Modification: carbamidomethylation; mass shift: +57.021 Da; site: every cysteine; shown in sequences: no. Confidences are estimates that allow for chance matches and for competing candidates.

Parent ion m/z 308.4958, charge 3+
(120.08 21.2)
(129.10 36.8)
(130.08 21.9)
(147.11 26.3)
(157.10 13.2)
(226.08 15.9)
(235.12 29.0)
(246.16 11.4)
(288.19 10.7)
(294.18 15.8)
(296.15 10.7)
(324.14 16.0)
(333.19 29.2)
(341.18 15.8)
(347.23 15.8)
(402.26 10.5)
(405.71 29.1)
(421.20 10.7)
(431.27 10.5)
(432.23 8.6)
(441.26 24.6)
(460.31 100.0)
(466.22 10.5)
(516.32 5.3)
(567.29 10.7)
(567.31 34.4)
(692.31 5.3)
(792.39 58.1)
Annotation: y1 +K at 147.11, y2 +W at 333.19, y4 +PH at 567.31, y5²⁺ +N at 341.18, y6²⁺ +E at 405.71, b5²⁺ at 296.15, y1-H2O at 129.10, y1-NH3 at 130.08, y6-H2O at 792.39, internal PHW at 421.20
ID: IENPHWK, firm
PTMs: none | Chemical formula: C43H62N12O11 | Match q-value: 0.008 | Protein: Asialoglycoprotein receptor 2 (Asgr2, P24721) | Location: 35-41 | Order taken from the database: P4-H5

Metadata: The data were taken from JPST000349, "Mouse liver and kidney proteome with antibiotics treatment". Species sampled: Mus musculus. Sample details: material: liver. Proteins were proteolysed with trypsin. The instrument used was TripleTOF 5600.